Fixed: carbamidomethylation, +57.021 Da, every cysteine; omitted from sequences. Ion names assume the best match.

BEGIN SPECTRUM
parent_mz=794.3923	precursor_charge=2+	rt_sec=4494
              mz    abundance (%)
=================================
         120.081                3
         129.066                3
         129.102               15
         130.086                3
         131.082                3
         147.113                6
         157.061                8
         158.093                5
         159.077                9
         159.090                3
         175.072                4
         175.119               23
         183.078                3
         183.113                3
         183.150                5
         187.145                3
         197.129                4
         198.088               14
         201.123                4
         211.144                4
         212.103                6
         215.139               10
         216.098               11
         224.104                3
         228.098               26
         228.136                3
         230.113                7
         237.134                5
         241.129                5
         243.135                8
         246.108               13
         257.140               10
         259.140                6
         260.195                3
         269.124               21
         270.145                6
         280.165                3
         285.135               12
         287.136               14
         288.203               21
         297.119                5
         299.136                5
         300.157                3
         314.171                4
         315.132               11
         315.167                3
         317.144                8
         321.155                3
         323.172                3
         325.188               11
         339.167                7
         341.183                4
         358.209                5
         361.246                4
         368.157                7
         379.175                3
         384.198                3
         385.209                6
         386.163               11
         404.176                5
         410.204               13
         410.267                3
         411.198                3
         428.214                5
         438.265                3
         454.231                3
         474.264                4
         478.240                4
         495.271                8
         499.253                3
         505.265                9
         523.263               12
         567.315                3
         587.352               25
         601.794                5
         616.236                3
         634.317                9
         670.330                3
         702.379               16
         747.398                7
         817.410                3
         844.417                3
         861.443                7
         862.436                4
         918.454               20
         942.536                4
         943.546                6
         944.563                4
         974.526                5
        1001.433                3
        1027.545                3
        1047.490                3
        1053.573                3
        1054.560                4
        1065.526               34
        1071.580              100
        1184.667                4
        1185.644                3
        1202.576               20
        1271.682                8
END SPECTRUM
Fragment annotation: 175.119 y1, 288.203 y2, 474.264 y4, 587.352 y5, 702.379 y6, 817.410 y7, 918.454 y8, 1065.526 y9, 1202.576 y10, 601.794 y10^2, 129.066 b2, 216.098 b3, 287.136 b4, 523.263 b6, 670.330 b7, 1001.433 b10, 158.093 y1-NH3, 198.088 b3-H2O, 269.124 b4-H2O, 259.140 a4, 495.271 a6, 300.157 int. LGE, 315.167 int. GSAV, 120.081 imm F
Sequence: AGSAVHFTDDLGELR (very high)
Modified residues: none
Chemical formula: C68H106N20O24
Mass error: +0.7 ppm
Intensity explained: 35%
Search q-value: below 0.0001
Source protein: Aminomethyltransferase (gcvT, B4F0N9)
Order not fixed by the main ion series: A1-G2, G12-E13
Probably co-isolated: SSAASIPLNIETQTR, charge 2, m/z 794.42; its peaks: 175.072 b2, 246.108 b3, 317.144 b4, 404.176 b5, 634.317 y5, 747.398 y6, 861.443 y7, 974.526 y8, 1071.580 y9, 1184.667 y10

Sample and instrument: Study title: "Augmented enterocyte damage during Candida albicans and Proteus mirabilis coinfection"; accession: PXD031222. Species listed for the study: Candida albicans and Proteus mirabilis HI4320. Recorded for this sample: strain: HI4320; medium: KBM cell culture medium; treatment: none (unconditioned medium); time: 5 h. The protease used was trypsin. The instrument was Q Exactive HF.